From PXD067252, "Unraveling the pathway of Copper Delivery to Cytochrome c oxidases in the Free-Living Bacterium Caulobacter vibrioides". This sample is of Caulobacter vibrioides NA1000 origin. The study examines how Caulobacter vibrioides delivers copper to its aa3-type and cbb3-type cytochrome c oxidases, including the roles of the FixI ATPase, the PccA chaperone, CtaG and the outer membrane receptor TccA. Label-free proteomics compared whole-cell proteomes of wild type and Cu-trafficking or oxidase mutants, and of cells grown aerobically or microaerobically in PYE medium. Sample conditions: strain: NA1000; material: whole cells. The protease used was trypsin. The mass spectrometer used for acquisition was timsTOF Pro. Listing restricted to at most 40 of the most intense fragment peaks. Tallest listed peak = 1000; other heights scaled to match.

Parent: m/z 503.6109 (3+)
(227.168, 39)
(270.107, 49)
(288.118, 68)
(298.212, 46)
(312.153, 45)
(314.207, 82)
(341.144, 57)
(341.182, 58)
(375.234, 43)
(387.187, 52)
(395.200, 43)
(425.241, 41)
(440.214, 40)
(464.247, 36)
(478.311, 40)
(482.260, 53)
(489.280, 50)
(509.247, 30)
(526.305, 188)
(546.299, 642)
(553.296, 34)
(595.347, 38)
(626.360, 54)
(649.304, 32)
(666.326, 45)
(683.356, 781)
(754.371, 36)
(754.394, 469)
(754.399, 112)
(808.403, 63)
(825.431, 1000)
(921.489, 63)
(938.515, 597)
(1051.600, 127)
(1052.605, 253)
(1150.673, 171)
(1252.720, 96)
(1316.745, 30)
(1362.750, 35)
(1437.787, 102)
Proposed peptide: AGETVLIAAHGNSLR - 0.99
Theoretical neutral mass: 1507.8107 Da; Share of listed intensity explained: 83%; Cleavages seen: 11 of 14; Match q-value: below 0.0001; Organism: Caulobacter vibrioides; Residues whose order the peaks leave open: G2-E3, S13-R15
Peaks accounted for:
(227.168, 39) [unknown]
(270.107, 49) [int. GET-H2O]
(288.118, 68) [int. GET]
(298.212, 46) [int. LIA]
(312.153, 45) [unknown]
(314.207, 82) [int. TVL]
(341.144, 57) [b4-H2O]
(341.182, 58) [unknown]
(375.234, 43) [y3]
(387.187, 52) [int. GETV]
(395.200, 43) [unknown]
(425.241, 41) [unknown]
(440.214, 40) [b5-H2O]
(464.247, 36) [unknown]
(478.311, 40) [unknown]
(482.260, 53) [unknown]
(489.280, 50) [y4]
(509.247, 30) [unknown]
(526.305, 188) [y10++]
(546.299, 642) [y5]
(553.296, 34) [b6-H2O]
(595.347, 38) [unknown]
(626.360, 54) [y12++]
(649.304, 32) [unknown]
(666.326, 45) [y6-NH3]
(683.356, 781) [y6]
(754.371, 36) [unknown]
(754.394, 469) [y7]
(754.399, 112) [unknown]
(808.403, 63) [y8-NH3]
(825.431, 1000) [y8]
(921.489, 63) [y9-NH3]
(938.515, 597) [y9]
(1051.600, 127) [y10]
(1052.605, 253) [unknown]
(1150.673, 171) [y11]
(1252.720, 96) [unknown]
(1316.745, 30) [unknown]
(1362.750, 35) [y13-H2O]
(1437.787, 102) [y14]